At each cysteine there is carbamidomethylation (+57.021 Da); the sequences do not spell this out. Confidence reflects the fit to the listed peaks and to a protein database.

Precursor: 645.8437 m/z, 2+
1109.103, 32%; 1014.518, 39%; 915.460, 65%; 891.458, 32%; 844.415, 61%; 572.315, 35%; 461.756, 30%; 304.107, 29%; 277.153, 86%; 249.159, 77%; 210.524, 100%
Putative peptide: LYVAGNTPNSVR [90%]
Elemental formula: C56H91N17O18; Error: +0.0 ppm; Backbone bonds with an ion: 4 of 11; Order not fixed by the main ion series: L1-Y2, G5-T7, P8-R12
Assignments: 249.159 -> a2; 277.153 -> b2; 572.315 -> y5; 844.415 -> y8; 915.460 -> y9; 1014.518 -> y10

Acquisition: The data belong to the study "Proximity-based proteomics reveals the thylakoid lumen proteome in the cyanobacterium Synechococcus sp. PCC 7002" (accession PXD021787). Species listed for the study: Synechococcus sp. and Picosynechococcus sp. PCC 7002. The sample: strain: PCC 7002; material: cells; medium: A+ medium, 37 °C, continuous light; treatment: biotin-phenol 2.5 mM 30 min then H2O2 10 mM 1 min (APEX2 labelling); extract: streptavidin enrichment of biotinylated proteins, on-bead trypsin digest. Protease: trypsin. Instrument for these spectra: Q Exactive HF-X. Fragment m/z values are singly charged equivalents where a charge could be assigned, and as recorded otherwise.